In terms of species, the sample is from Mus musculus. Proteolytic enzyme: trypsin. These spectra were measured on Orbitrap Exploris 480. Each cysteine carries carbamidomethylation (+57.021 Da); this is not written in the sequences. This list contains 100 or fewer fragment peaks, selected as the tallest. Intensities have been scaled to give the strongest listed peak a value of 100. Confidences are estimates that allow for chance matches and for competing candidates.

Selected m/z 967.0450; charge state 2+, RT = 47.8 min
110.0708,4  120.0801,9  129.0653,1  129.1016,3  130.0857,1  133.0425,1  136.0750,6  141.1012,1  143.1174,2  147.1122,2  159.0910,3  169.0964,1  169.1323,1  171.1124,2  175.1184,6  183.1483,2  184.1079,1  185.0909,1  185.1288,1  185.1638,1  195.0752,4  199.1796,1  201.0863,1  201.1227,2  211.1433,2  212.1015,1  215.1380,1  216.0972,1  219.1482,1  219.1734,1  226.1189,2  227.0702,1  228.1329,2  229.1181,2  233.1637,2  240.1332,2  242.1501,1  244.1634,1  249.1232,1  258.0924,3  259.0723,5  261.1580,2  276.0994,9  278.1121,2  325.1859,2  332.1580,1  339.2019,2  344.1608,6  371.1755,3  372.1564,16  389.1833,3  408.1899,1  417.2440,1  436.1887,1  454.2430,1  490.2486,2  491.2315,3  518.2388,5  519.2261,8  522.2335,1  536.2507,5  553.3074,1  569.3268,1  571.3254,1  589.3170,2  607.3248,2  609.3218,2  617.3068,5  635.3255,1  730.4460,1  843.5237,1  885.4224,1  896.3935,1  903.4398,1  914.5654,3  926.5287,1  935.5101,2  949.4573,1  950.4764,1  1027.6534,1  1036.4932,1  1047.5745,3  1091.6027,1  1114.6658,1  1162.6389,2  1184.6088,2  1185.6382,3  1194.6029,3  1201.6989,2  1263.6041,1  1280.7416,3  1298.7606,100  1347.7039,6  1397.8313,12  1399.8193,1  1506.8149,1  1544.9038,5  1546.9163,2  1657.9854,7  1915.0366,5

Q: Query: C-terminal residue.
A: R, that is, arginine.

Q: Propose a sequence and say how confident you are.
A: QM[Oxidation]IFVPSSIALLTVLER, very high, 99%

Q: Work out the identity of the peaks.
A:
120.0801	imm. F
175.1184	y1+
185.0909	int(PS)
185.1288	int(IA)
201.1227	int(SI)
212.1015	b2-CH4SO+
215.1380	int(LT)
233.1637	int(IF-CO)
258.0924	b2-H2O+
259.0723	b2-NH3+
261.1580	int(IF)
276.0994	b2+
325.1859	b3-CH4SO+
371.1755	b3-H2O+
372.1564	b3-NH3+
389.1833	b3+
417.2440	y3+
518.2388	b4-H2O+
519.2261	b4-NH3+
536.2507	b4+
569.3268	int(PSSIAL)
571.3254	b5-CH4SO+
607.3248	a5+
617.3068	b5-H2O+
635.3255	b5+
730.4460	y6+
843.5237	y7+
914.5654	y8+
1027.6534	y9+
1114.6658	y10+
1185.6382	b11-H2O+
1201.6989	y11+
1280.7416	y12-H2O+
1298.7606	y12+
1397.8313	y13+
1544.9038	y14+
1657.9854	y15+